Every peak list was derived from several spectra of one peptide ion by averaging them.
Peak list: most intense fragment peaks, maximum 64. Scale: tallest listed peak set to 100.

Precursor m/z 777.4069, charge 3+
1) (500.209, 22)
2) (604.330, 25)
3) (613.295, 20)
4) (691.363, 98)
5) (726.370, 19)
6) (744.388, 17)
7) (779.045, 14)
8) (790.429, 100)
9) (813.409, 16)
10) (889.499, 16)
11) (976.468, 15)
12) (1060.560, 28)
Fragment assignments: 500.209 is b5-H2O, 604.330 is y5, 613.295 is b6-H2O, 691.363 is y6, 726.370 is b7-H2O, 744.388 is b7, 790.429 is y7, 813.409 is b8-H2O, 889.499 is y8, 976.468 is b9-H2O, 1060.560 is y10
Peptide candidates:
1) EMASVLLSYLYGNVVSSTQIR 0.90
Modifications: none; Chemical formula: C103H168N26O33S; Calculated mass: 2329.1988 Da; Bond coverage: 6 of 20

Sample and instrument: Organism(s): Zea mays. Fragmentation used: CID.